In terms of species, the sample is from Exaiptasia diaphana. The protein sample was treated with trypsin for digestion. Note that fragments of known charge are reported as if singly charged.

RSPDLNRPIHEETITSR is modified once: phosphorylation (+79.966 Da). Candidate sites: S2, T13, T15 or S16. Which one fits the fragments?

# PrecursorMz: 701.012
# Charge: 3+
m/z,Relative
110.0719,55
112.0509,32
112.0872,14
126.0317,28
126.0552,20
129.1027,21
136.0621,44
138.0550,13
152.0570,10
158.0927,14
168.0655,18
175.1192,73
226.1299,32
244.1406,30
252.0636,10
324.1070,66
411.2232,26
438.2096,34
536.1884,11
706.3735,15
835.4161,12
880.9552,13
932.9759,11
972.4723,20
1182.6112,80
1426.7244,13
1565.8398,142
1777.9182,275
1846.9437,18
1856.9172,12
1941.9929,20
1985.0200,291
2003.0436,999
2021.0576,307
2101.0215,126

With the modification at S2, the peptide reads RS[Phospho]PDLNRPIHEETITSR. Placement on S2 fits y_10 at 1182.6112, y_13 at 1565.8398 and y_15 at 1777.9182; placement on T13 does not. There is a fit between y_10 at 1182.6112, y_13 at 1565.8398 and y_15 at 1777.9182 and S2, and none between y_10 at 1182.6112, y_13 at 1565.8398 and y_15 at 1777.9182 and T15. Checked against y_10 at 1182.6112, y_13 at 1565.8398 and y_15 at 1777.9182: S2 fits, no fit for S16.

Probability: 99%
Labelled peaks:
175.1192  y_1
706.3735  y_6
835.4161  y_7
972.4723  y_8
1182.6112  y_10
1565.8398  y_13
1777.9182  y_15
324.1070  b_2
536.1884  b_4
158.0927  y_1-NH3
244.1406  y_2-H2O
880.9552  y_15-NH3^2
1846.9437  y_16-H3PO4
226.1299  b_2-H3PO4
438.2096  b_4-H3PO4
411.2232  b_7-H3PO4^2
1426.7244  b_12-H3PO4
2101.0215  p
110.0719  imm H
112.0872  imm R-NH3